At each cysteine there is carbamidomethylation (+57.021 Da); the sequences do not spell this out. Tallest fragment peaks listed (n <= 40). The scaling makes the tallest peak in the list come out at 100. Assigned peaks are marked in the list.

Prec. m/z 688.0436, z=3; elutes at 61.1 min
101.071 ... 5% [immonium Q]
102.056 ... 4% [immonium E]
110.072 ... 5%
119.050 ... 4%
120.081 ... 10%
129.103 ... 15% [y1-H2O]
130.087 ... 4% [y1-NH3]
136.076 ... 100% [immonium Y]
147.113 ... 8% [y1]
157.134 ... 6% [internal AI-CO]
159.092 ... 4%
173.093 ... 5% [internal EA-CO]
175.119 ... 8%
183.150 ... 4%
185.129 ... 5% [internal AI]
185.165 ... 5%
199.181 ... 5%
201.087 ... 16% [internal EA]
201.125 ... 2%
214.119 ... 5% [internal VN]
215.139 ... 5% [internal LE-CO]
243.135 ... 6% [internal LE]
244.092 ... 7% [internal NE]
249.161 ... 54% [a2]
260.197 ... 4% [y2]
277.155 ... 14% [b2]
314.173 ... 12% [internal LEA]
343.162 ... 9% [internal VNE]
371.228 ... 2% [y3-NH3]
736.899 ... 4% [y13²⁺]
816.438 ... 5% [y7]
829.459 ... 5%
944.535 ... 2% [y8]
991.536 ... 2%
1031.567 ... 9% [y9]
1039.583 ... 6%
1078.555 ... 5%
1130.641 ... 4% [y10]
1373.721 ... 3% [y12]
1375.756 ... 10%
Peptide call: YLEAIVNEVSKEGEIQIK (confident, 99%)
Modified residues: none; Formula: C92H152N22O31; Protein match: NYN domain-containing protein (FUT82_03675, A0A0B7GZI4); Position in protein: 18-35; Precursor neutral mass: 2061.109 Da

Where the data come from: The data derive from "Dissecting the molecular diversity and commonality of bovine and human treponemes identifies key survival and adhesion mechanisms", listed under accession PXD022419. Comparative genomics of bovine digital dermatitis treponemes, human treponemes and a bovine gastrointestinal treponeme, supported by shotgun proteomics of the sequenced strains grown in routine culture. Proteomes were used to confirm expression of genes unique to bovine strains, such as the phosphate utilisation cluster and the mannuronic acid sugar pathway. Sample conditions: material: cell pellet. Protease used: trypsin. The data come from Q Exactive.